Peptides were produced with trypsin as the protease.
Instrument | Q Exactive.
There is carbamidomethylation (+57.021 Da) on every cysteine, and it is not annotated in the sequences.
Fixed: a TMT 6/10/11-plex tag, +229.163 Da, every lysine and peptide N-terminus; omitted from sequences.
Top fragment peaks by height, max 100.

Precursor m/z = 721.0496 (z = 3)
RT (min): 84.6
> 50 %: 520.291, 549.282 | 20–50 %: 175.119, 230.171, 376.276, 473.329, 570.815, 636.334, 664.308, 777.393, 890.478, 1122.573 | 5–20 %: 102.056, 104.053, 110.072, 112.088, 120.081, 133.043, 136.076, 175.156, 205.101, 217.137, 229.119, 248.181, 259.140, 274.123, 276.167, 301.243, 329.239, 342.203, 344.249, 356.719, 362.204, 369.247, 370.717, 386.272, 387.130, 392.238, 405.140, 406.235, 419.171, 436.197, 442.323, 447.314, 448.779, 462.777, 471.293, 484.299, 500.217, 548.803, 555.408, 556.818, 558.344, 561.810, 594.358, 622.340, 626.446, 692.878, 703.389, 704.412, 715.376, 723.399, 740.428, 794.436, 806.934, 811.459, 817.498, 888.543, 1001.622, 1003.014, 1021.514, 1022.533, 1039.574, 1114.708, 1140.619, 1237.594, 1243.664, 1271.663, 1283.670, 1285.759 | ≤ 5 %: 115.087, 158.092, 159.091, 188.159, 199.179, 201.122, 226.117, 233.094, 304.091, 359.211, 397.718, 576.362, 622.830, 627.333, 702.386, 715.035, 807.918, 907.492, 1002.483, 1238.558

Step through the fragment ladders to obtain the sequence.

For precursor m/z 721.0496 and charge 3+: neutral mass 2160.127 Da.

y series, read from the C-terminus, starting from water plus a proton (19.018):
y1 175.119: +156.101 = R
y2 276.167: +101.048 = T
y3 436.197: +160.030 = C(+57.02)
y4 549.282: +113.085 = L/I
y5 664.308: +115.026 = D
y6 777.393: +113.085 = L/I
y7 890.478: +113.085 = L/I
y8 1021.514: +131.036 = M
y9 1122.573: +101.059 = T
y10 1237.594: +115.021 = D
Last y -> MH+ (whole peptide): 923.54 = a stretch of undetermined residues

b ions, from the N-terminus, starting at a proton (1.007):
b1 386.272: +385.265 = R with the terminal +229.16
b? 740.428: +354.156 = a stretch of undetermined residues
b? 811.459: +71.031 = A
b? 1039.574: +228.115 = a gap (could be D + L/I, or E + V, in either order)
b? 1140.619: +101.045 = T
b? 1271.663: +131.044 = M

b 811.459 plus y 1237.594 differs from the neutral mass plus two protons by 113.09 = L/I

These steps get as far as R<gap 354.156>ALDTMLLDLCTR, leaving the gaps open. Leu and Ile weigh the same, so both are written L.

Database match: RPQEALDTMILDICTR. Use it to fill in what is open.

PQE accounts for the 354.156 gap (calc. 354.154).
Calculated mass 2160.123 Da; observed 2160.127 Da.

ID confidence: 0.99
Marked peaks: 102.06 imm E | 104.05 imm M | 112.09 imm R-NH3 | 133.04 imm C(cam) | 158.09 y(1)-NH3 | 175.12 y(1) | 201.12 int. LD-CO | 205.10 int. TM-CO | 226.12 int. PQ | 229.12 int. LD | 230.17 cleaved tag | 233.09 int. TM | 259.14 y(2)-NH3 | 274.12 int. IC | 276.17 y(2) | 342.20 int. ILD | 362.20 b(4)-NH3++ | 370.72 b(4)++ | 386.27 b(1) | 397.72 b(5)-NH3++ | 406.24 b(5)++ | 419.17 y(3)-NH3 | 436.20 y(3) | 462.78 b(6)++ | 520.29 b(7)++ | 549.28 y(4) | 561.81 b(8)-H2O++ | 570.82 b(8)++ | 594.36 b(3)-NH3 | 627.33 b(9)-H2O++ | 636.33 b(9)++ | 664.31 y(5) | 692.88 b(10)++ | 715.38 precursor-NH3+++ | 723.40 b(4)-NH3 | 740.43 b(4) | 777.39 y(6) | 794.44 b(5)-NH3 | 806.93 b(12)++ | 811.46 b(5) | 890.48 y(7) | 1021.51 y(8) | 1039.57 b(7) | 1122.57 y(9) | 1140.62 b(8) | 1237.59 y(10) | 1243.66 a(9) | 1271.66 b(9)